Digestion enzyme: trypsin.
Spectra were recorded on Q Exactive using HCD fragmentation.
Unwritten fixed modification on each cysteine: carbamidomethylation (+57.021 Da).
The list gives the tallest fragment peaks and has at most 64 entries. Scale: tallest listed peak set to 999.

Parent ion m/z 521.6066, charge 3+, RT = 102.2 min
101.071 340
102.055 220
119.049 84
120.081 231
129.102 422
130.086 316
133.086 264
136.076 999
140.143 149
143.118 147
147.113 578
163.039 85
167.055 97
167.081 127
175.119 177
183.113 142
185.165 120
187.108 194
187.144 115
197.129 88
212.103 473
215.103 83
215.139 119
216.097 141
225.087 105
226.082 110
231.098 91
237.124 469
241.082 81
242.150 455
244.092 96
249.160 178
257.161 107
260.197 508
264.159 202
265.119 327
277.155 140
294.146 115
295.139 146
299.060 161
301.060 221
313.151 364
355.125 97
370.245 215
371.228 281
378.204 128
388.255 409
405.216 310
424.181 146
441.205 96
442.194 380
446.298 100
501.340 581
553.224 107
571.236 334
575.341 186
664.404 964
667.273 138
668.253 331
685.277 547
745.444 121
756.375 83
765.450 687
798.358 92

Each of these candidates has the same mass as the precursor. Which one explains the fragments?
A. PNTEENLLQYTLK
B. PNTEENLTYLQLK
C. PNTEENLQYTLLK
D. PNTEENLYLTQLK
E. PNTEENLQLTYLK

Option B. Ion matches (b and y): 9 for A, 12 for B, 10 for C, 10 for D and 9 for E.

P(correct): 0.99
Fragment matches:
  147.113 y1
  260.197 y2
  388.255 y3
  501.340 y4
  664.404 y5
  765.450 y6
  212.103 b2
  313.151 b3
  442.194 b4
  571.236 b5
  685.277 b6
  798.358 b7
  129.102 y1-H2O
  130.086 y1-NH3
  370.245 y3-H2O
  371.228 y3-NH3
  295.139 b3-H2O
  424.181 b4-H2O
  553.224 b5-H2O
  667.273 b6-H2O
  668.253 b6-NH3
  187.144 internal-LT-CO
  197.129 internal-LT-H2O
  215.139 internal-LT
  216.097 internal-NT
  226.082 internal-EN-H2O
  231.098 internal-TE
  237.124 internal-TY-CO
  242.150 internal-LQ
  244.092 internal-EN
  249.160 internal-YL-CO
  265.119 internal-TY
  277.155 internal-YL
  378.204 internal-LTY
  405.216 internal-YLQ
  101.071 immonium Q
  102.055 immonium E
  136.076 immonium Y